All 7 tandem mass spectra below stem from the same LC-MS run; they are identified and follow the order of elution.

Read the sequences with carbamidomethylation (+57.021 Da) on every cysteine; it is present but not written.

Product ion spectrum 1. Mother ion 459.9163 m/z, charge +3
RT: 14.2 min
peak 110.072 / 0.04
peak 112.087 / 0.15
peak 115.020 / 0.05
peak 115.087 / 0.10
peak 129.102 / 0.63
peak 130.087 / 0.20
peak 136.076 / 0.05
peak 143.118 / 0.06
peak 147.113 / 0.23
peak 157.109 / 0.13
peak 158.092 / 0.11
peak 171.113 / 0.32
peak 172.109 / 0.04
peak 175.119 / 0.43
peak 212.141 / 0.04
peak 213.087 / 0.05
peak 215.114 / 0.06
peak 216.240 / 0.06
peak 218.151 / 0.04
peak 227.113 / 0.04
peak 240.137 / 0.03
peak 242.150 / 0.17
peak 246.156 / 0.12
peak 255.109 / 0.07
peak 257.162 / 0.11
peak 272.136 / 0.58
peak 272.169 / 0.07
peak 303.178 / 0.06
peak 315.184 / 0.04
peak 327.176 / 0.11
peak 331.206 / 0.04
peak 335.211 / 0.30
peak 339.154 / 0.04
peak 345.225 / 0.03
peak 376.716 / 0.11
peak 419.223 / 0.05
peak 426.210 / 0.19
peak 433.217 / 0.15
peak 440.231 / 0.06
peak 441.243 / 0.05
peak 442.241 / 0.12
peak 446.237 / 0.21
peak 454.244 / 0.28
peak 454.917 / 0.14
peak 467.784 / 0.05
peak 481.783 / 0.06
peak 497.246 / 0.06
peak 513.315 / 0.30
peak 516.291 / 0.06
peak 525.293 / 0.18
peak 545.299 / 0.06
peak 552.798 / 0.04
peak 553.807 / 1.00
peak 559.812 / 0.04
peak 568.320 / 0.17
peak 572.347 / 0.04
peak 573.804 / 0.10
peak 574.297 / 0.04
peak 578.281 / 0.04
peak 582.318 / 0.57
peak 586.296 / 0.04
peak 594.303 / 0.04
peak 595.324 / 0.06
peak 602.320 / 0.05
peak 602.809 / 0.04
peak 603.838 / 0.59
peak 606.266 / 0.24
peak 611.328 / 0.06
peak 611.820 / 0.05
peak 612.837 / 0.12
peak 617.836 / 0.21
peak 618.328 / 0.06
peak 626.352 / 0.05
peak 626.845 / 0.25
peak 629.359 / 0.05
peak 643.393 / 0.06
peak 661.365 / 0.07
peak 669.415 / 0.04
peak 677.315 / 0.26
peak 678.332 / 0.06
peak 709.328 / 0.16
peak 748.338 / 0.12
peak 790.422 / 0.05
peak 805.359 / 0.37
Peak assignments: 175.119 = y1, 303.178 = y3, 513.315 = y5, 257.162 = y5(2+), 669.415 = y6, 335.211 = y6(2+), 553.807 = y11(2+), 272.136 = b2, 426.210 = b4, 594.303 = b6, 709.328 = b7, 433.217 = b8(2+), 573.804 = b11(2+), 602.320 = b12(2+), 157.109 = y1-18, 158.092 = y1-17, 215.114 = y2-17, 545.299 = y11-17(2+), 602.809 = y12-17(2+), 255.109 = b2-17, 454.244 = prec-17(3+), 242.150 = internal LAG, 112.087 = imm R-17
Candidates, best first:
* RDPGPADRPLAGR (prob. 99%)
Calculated monoisotopic mass: 1376.7273 Da | Bonds covered: 8 of 12 | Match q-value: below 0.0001 | From protein: Ornithine carbamoyltransferase (argF, Q0RFB0) | Precursor neutral mass: 1376.727 Da

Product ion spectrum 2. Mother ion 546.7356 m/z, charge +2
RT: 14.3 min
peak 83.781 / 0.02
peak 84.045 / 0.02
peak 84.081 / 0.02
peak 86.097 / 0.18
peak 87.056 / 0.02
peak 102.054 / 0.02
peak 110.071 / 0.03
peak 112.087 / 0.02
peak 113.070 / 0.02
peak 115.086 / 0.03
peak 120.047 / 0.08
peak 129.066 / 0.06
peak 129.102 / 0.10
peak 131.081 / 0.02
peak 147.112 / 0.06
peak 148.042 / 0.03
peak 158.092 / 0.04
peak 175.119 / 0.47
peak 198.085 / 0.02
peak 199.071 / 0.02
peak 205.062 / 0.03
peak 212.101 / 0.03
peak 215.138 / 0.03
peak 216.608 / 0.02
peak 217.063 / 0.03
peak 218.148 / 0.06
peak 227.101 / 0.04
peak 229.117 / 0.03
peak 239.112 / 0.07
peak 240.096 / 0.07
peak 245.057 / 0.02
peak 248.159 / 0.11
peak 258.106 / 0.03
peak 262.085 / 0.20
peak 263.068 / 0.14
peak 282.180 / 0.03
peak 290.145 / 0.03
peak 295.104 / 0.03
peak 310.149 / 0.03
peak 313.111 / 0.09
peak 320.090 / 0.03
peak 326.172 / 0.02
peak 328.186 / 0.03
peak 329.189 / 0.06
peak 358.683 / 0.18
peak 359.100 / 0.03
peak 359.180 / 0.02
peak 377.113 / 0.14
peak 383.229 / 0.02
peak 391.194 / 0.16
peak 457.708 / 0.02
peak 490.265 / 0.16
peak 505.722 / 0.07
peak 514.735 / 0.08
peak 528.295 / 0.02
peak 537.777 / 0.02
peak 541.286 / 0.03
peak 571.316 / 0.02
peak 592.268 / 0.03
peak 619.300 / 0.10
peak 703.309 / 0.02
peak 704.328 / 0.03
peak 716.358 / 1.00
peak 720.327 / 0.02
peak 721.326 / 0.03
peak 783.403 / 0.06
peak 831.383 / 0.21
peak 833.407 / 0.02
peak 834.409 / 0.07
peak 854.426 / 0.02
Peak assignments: 175.119 = y1, 290.145 = y2, 391.194 = y3, 490.265 = y4, 619.300 = y5, 716.358 = y6, 358.683 = y6(2+), 831.383 = y7, 262.085 = b3, 377.113 = b4, 158.092 = y1-17, 359.100 = b4-18, 87.056 = a2, 514.735 = prec-64(2+), 205.062 = internal GM(ox), 227.101 = internal PE, 229.117 = internal EV, 263.068 = internal M(ox)D, 320.090 = internal GM(ox)D, 326.172 = internal PEV, 84.045 = imm E-18, 102.054 = imm E, 112.087 = imm R-17
Candidates, best first:
* GGM(ox)DPEVTDR (prob. 99%)
Calculated monoisotopic mass: 1091.4553 Da | Bonds covered: 7 of 9 | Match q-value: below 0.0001 | From protein: Polysaccharide chain length determinant N-terminal domain-containing protein (FRAAL6249, Q0RCF3) | Precursor neutral mass: 1091.457 Da

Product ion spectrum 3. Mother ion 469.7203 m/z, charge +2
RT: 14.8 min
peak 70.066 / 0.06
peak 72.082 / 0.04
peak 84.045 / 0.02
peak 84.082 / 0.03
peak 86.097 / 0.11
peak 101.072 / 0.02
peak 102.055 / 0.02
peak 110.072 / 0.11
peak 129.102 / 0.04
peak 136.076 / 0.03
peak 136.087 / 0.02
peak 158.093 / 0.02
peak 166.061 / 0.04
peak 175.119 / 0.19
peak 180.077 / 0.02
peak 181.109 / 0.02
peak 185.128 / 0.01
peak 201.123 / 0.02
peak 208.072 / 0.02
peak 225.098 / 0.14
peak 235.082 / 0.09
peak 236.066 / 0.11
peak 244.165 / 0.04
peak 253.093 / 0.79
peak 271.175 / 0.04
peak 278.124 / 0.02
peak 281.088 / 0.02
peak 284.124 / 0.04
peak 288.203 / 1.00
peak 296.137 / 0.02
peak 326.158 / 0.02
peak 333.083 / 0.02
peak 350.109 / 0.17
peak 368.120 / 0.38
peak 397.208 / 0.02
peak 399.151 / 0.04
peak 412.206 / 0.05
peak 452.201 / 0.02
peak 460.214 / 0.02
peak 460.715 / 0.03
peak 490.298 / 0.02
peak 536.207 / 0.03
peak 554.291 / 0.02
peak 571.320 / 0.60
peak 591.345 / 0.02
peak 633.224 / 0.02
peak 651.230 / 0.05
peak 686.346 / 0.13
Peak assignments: 175.119 = y1, 288.203 = y2, 571.320 = y5, 686.346 = y6, 412.206 = y7(2+), 253.093 = b2, 368.120 = b3, 536.207 = b5, 651.230 = b6, 158.093 = y1-17, 271.175 = y2-17, 554.291 = y5-17, 235.082 = b2-18, 350.109 = b3-18, 633.224 = b6-18, 225.098 = a2, 460.715 = prec-18(2+), 284.124 = internal DPA, 397.208 = internal PADI, 399.151 = internal DPAD, 70.066 = imm P, 86.097 = imm L/I, 110.072 = imm H
Candidates, best first:
* DHDPADIR (prob. 99%)
Calculated monoisotopic mass: 937.4254 Da | Bonds covered: 6 of 7 | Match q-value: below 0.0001 | From protein: Thioredoxin (FRAAL5903, Q0RDE1) | Precursor neutral mass: 937.426 Da

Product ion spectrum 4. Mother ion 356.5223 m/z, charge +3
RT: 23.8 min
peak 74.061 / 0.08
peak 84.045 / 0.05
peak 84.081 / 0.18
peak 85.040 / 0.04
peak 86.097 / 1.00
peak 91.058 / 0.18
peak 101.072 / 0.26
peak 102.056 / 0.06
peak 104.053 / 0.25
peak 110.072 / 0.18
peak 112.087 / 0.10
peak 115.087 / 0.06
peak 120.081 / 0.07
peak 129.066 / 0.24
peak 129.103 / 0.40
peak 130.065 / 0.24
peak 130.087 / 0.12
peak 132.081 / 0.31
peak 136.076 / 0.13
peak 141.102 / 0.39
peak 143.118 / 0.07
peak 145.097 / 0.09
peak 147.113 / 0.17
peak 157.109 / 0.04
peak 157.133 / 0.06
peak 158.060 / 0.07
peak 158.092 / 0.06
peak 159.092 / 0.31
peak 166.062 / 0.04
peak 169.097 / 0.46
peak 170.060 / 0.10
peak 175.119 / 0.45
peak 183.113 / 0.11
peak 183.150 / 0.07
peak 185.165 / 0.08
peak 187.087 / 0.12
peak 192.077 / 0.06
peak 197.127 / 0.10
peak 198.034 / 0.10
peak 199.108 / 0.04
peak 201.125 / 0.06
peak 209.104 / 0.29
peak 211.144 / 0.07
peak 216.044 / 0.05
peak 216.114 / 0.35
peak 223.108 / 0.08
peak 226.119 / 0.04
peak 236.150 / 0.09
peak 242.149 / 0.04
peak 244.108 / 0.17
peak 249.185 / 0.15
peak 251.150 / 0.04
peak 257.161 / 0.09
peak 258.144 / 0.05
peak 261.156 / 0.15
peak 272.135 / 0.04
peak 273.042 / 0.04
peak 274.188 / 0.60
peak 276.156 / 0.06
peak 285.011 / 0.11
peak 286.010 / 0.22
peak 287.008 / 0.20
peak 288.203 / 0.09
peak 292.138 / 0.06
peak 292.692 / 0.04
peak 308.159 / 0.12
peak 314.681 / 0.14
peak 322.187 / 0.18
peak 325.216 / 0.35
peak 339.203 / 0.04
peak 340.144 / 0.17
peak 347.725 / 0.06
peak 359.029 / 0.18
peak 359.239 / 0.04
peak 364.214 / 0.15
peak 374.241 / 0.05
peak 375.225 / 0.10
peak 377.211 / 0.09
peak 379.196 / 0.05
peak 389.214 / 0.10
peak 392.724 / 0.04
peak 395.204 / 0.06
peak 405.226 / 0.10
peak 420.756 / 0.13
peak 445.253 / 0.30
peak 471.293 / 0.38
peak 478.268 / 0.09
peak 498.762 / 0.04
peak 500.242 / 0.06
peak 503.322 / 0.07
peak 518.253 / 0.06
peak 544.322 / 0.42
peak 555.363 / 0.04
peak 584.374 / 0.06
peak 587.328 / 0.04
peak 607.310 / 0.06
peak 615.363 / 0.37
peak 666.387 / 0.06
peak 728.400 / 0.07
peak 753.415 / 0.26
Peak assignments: 147.113 = y1, 74.061 = y1(2+), 276.156 = y2, 375.225 = y3, 503.322 = y4, 666.387 = y5, 753.415 = y6, 377.211 = y6(2+), 498.762 = y8(2+), 129.066 = b2, 129.103 = y1-18, 130.087 = y1-17, 258.144 = y2-18, 101.072 = a2, 84.045 = imm E-18, 84.081 = imm K-17, 102.056 = imm E, 136.076 = imm Y, 159.092 = imm W
Candidates, best first:
* AGWSYKVEK (prob. 90%)
Calculated monoisotopic mass: 1066.5447 Da | Bonds covered: 8 of 8 | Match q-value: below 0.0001 | From protein: YncI copper-binding domain-containing protein (FRAAL0091, Q0RUG7) | Precursor neutral mass: 1066.545 Da
Probably mixed in: GALPLNK, 2+, precursor 356.72. Ions: 242.149 = b3, 261.156 = y2, 339.203 = b4, 374.241 = y3, 471.293 = y4, 584.374 = y5

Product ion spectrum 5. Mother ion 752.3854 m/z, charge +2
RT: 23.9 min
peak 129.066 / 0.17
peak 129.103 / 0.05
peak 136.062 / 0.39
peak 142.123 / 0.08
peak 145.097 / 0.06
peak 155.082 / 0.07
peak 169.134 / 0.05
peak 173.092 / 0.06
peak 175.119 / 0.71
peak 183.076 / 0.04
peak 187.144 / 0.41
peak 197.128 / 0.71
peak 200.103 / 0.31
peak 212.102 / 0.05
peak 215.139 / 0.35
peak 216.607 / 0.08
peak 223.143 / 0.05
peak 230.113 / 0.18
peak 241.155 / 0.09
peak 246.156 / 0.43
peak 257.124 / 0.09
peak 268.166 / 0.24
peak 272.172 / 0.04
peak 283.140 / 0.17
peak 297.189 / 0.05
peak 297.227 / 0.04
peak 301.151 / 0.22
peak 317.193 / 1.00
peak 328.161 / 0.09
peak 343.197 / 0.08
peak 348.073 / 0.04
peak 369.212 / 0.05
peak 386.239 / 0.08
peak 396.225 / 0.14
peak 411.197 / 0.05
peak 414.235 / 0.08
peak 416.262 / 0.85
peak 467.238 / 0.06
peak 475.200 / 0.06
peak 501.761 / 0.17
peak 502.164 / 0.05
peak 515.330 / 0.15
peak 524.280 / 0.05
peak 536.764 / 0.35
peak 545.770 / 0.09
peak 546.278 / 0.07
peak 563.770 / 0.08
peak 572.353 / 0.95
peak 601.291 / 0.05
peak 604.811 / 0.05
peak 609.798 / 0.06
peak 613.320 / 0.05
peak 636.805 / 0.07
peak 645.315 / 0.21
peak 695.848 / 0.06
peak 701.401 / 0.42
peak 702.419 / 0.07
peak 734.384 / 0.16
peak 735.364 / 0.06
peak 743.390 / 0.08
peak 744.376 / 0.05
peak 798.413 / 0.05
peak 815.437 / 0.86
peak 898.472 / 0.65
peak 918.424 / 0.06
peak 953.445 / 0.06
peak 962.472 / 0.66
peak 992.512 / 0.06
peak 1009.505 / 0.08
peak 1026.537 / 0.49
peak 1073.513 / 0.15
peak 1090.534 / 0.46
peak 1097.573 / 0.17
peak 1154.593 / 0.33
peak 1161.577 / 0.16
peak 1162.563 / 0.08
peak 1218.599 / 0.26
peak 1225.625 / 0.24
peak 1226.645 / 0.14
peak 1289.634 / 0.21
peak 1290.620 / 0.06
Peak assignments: 175.119 = y1, 246.156 = y2, 317.193 = y3, 416.262 = y4, 515.330 = y5, 572.353 = y6, 701.401 = y7, 815.437 = y8, 962.472 = y9, 1090.534 = y10, 545.770 = y10(2+), 1161.577 = y11, 1218.599 = y12, 609.798 = y12(2+), 1289.634 = y13, 645.315 = y13(2+), 695.848 = y14(2+), 215.139 = b2, 343.197 = b4, 414.235 = b5, 798.413 = y8-17, 898.472 = y9-64, 1026.537 = y10-64, 1073.513 = y10-17, 536.764 = y10-18(2+), 1097.573 = y11-64, 1154.593 = y12-64, 601.291 = y12-17(2+), 1225.625 = y13-64, 613.320 = y13-64(2+), 636.805 = y13-17(2+), 197.128 = b2-18, 268.166 = b3-18, 396.225 = b5-18, 524.280 = b6-18, 187.144 = a2, 386.239 = a5, 129.066 = internal AG, 145.097 = internal TA-28, 155.082 = internal TA-18, 173.092 = internal TA, 200.103 = internal AQ, 212.102 = internal TAG-18, 230.113 = internal TAG, 257.124 = internal GAQ, 301.151 = internal TAGA, 328.161 = internal AGAQ
Candidates, best first:
* LTAGAQM(ox)NEGVVAAR (prob. 99%)
Calculated monoisotopic mass: 1502.7511 Da | Bonds covered: 14 of 14 | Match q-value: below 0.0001 | From protein: Dihydroorotase (pyrC, Q0RF78) | Precursor neutral mass: 1502.756 Da

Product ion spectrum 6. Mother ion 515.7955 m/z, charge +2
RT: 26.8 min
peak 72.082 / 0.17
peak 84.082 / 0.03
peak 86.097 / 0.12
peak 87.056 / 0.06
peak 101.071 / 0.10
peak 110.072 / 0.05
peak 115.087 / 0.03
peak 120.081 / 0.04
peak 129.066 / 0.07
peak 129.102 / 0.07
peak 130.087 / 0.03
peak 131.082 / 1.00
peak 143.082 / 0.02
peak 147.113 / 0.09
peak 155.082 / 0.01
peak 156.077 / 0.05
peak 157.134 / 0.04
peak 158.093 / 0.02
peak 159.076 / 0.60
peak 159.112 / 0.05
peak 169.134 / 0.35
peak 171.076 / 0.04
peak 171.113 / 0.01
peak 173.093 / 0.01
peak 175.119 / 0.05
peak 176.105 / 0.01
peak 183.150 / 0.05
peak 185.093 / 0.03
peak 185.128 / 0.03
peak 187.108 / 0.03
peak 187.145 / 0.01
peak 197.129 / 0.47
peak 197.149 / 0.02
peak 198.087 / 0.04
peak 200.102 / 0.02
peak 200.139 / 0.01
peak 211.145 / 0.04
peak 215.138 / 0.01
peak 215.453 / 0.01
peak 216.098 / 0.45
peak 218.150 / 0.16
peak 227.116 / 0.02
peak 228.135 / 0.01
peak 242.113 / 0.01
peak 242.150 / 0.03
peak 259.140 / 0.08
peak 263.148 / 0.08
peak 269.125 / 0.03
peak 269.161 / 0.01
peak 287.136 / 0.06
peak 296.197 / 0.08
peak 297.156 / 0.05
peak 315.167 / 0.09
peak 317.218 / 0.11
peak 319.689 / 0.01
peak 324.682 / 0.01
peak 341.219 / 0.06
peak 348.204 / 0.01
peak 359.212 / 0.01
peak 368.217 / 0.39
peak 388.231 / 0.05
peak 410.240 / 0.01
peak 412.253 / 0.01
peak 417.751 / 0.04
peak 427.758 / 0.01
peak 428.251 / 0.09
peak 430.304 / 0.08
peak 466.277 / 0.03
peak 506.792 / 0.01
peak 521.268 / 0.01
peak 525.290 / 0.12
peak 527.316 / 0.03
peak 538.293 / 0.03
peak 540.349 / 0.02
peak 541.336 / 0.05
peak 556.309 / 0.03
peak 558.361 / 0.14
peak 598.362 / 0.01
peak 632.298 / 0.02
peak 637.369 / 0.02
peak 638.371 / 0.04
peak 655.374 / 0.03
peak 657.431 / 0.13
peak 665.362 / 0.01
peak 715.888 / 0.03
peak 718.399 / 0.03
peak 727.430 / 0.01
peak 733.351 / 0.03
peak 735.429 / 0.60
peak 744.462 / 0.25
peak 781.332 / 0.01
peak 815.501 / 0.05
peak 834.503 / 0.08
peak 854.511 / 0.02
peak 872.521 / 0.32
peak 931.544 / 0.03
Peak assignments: 147.113 = y1, 218.150 = y2, 317.218 = y3, 430.304 = y4, 558.361 = y5, 657.431 = y6, 744.462 = y7, 815.501 = y8, 872.521 = y9, 159.076 = b2, 216.098 = b3, 287.136 = b4, 129.102 = y1-18, 130.087 = y1-17, 200.139 = y2-18, 541.336 = y5-17, 727.430 = y7-17, 854.511 = y9-18, 427.758 = y9-18(2+), 428.251 = y9-17(2+), 198.087 = b3-18, 269.125 = b4-18, 131.082 = a2, 259.140 = a4, 506.792 = prec-18(2+), 129.066 = internal AG, 159.112 = internal SV-28, 171.113 = internal VA, 187.108 = internal SV, 200.102 = internal AGA, 228.135 = internal VQ, 242.150 = internal QL, 297.156 = internal SVQ-18, 315.167 = internal SVQ, 341.219 = internal VQL, 412.253 = internal QLVA, 72.082 = imm V, 84.082 = imm K-17, 86.097 = imm L/I, 101.071 = imm Q
Candidates, best first:
* SAGASVQLVAK (prob. 90%)
Calculated monoisotopic mass: 1029.5819 Da | Bonds covered: 9 of 10 | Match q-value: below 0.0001 | From protein: Large ribosomal subunit protein uL2 (rplB, Q0RRR8) | Precursor neutral mass: 1029.576 Da

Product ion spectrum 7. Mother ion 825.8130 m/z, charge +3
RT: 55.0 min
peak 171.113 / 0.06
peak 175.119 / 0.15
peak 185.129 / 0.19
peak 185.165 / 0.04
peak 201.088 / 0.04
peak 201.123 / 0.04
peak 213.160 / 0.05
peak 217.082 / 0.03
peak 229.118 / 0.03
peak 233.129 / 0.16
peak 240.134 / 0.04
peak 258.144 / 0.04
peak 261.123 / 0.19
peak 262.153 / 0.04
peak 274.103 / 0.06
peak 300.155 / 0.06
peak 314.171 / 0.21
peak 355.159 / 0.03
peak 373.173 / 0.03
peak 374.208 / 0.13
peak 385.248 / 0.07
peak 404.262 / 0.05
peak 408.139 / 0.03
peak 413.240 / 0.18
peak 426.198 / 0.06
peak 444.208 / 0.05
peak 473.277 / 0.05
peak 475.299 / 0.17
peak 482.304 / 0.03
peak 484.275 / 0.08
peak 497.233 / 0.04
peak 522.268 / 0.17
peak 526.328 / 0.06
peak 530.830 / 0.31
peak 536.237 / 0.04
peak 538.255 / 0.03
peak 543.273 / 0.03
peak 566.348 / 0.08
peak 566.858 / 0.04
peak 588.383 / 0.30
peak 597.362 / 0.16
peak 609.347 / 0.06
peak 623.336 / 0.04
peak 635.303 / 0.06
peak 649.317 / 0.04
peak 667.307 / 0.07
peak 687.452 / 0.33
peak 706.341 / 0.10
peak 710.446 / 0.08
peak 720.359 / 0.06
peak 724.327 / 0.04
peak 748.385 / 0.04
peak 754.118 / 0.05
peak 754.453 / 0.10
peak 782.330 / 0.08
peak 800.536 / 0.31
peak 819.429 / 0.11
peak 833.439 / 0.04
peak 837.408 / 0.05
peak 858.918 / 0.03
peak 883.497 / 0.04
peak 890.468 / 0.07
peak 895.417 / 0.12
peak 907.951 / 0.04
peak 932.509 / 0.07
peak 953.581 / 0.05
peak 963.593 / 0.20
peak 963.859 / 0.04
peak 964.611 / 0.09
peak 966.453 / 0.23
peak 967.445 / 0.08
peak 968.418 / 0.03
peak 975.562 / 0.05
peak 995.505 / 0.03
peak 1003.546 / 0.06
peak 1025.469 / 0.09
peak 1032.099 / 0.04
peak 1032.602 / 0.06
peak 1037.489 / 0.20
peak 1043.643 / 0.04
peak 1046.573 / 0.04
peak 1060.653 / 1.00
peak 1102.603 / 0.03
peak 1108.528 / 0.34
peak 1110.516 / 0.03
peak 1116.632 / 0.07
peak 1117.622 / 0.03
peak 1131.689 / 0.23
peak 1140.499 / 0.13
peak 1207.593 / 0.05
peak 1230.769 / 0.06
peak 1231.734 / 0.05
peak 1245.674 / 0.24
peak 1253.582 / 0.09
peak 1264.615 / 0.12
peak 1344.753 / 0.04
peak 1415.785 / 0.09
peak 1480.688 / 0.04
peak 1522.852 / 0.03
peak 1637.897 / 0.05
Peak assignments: 175.119 = y1, 404.262 = y3, 475.299 = y4, 588.383 = y5, 687.452 = y6, 800.536 = y7, 963.593 = y8, 482.304 = y8(2+), 1060.653 = y9, 530.830 = y9(2+), 1131.689 = y10, 566.348 = y10(2+), 1230.769 = y11, 1522.852 = y13, 1637.897 = y14, 883.497 = y15(2+), 975.562 = y17(2+), 1032.099 = y18(2+), 185.129 = b2, 314.171 = b3, 413.240 = b4, 526.328 = b5, 597.362 = b6, 710.446 = b7, 1116.632 = b10, 1245.674 = b11, 623.336 = b11(2+), 1344.753 = b12, 1415.785 = b13, 385.248 = a4, 185.165 = internal VI-28, 201.088 = internal AE, 201.123 = internal EV-28, 213.160 = internal VI, 229.118 = internal EV, 233.129 = internal PY-28, 261.123 = internal PY, 300.155 = internal AEV, 374.208 = internal PYL, 408.139 = internal DYE, 473.277 = internal PYLV, 536.237 = internal KDYE, 1032.602 = y18(2+)+i
Candidates, best first:
* IAEVIALKDYEVAPYLVLATKR (prob. 99%)
Calculated monoisotopic mass: 2474.4148 Da | Bonds covered: 19 of 21 | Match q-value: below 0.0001 | From protein: DNA gyrase subunit A (gyrA, Q0RUP1) | Precursor neutral mass: 2474.417 Da
Probably mixed in: AVSEGVAAALDEFESR, 2+, precursor 825.90. Ions: 171.113 = b2, 258.144 = b3, 262.153 = y2, 444.208 = b5, 667.307 = y5, 782.330 = y6, 895.417 = y7, 966.453 = y8, 1037.489 = y9, 1108.528 = y10, 1207.593 = y11, 1264.615 = y12, 1480.688 = y14

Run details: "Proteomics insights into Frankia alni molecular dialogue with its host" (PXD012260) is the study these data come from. The origin of the sample is Frankia alni ACN14a. Proteins were proteolysed with trypsin. Mass spectrometer: Q Exactive.